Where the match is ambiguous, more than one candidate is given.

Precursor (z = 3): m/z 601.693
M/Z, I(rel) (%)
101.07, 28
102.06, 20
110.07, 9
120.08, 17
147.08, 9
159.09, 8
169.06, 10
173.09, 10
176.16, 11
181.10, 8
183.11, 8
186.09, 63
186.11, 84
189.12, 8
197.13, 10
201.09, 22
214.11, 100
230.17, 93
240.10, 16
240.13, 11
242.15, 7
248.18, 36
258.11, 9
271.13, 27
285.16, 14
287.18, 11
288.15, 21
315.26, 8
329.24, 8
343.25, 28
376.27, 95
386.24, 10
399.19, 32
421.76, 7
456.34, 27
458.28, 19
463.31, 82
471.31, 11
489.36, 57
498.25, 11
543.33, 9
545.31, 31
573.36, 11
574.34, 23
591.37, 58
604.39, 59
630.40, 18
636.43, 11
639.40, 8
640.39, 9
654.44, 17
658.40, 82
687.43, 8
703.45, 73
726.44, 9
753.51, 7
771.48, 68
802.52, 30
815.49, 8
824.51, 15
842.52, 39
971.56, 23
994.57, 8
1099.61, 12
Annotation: 376.27 y1, 463.31 y2, 591.37 y3, 343.25 b1, 458.28 b2, 545.31 b3, 658.40 b4, 771.48 b5, 842.52 b6, 971.56 b7, 1099.61 b8, 573.36 y3-H2O, 574.34 y3-NH3, 287.18 y3-H2O²⁺, 687.43 y4-NH3, 640.39 b4-H2O, 824.51 b6-H2O, 315.26 a1, 630.40 a4, 101.07 imm Q, 102.06 imm E, 230.17 whole tag
Peptide matches:
* (+229.16)-LDSLLAEQLQSK(+229.16) | 0.99
Modified residues: a TMT 6/10/11-plex tag on the N-terminus and a TMT 6/10/11-plex tag on K12
Formula: C74[13C]8H141N17[15N]2O25
Backbone bonds with an ion: 11 of 11
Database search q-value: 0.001
Protein's organism: Equus caballus
Neutral mass: 1802.057 Da
Residues whose order the peaks leave open: none

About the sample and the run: Organism: Equus caballus. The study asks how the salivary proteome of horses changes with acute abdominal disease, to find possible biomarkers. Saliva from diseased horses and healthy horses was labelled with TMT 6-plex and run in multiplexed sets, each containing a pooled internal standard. Sample details: material: saliva; mixed conditions: acute abdominal disease and healthy horses with pooled internal standard. Proteins were proteolysed with trypsin. Spectra were acquired on Q Exactive Plus.